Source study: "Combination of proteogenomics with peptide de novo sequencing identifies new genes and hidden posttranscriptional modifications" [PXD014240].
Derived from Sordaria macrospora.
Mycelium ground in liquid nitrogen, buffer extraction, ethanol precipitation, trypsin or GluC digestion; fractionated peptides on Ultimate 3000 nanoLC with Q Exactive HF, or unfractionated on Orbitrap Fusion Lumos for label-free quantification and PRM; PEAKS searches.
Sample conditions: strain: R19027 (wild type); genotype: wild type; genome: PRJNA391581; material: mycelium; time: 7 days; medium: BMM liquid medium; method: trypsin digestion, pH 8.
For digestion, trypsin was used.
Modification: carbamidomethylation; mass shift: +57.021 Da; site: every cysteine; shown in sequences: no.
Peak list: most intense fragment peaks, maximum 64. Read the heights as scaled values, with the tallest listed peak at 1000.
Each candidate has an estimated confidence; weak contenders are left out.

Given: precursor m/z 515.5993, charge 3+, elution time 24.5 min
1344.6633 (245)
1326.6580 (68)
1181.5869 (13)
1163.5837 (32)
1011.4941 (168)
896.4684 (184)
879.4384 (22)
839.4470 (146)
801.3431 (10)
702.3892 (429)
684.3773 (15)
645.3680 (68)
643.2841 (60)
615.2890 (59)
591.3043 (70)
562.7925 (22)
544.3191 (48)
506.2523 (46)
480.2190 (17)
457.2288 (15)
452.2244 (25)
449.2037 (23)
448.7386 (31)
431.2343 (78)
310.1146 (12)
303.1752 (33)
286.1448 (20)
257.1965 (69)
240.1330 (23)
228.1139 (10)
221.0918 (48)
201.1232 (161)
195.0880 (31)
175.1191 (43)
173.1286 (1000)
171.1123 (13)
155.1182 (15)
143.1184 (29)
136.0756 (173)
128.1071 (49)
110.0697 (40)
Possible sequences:
* TVYGIDGHGTIQQR - 0.99
Mods: none
Monoisotopic mass: 1543.7743 Da
Bond coverage: 12 of 13
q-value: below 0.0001
Protein match: Thiamine phosphate synthase/TenI domain-containing protein (SMACR_02265, A0A8S8ZJF8)
Species: Sordaria macrospora
Order taken from the database: T1-V2
What each peak is:
ion	m/z
a(2)	173.1286
y(6)	702.3892
y(12)	1344.6633
y(8)	896.4684
immonium Y	136.0756
y(9)	1011.4941
b(2)	201.1232
y(7)	839.4470
y(3)	431.2343
y(11) 2+	591.3043
y(12)-H2O	1326.6580
y(5)	645.3680
y(4)	544.3191
int(YG)	221.0918
y(9) 2+	506.2523
y(1)	175.1191
immonium H	110.0697
y(2)	303.1752
y(11)-H2O	1163.5837
y(8) 2+	448.7386
int(GH)	195.0880
int(GI-CO)	143.1184
int(YGID)	449.2037
y(10) 2+	562.7925
y(8)-NH3	879.4384
y(6)-H2O	684.3773
int(GI)	171.1123
int(DGH)	310.1146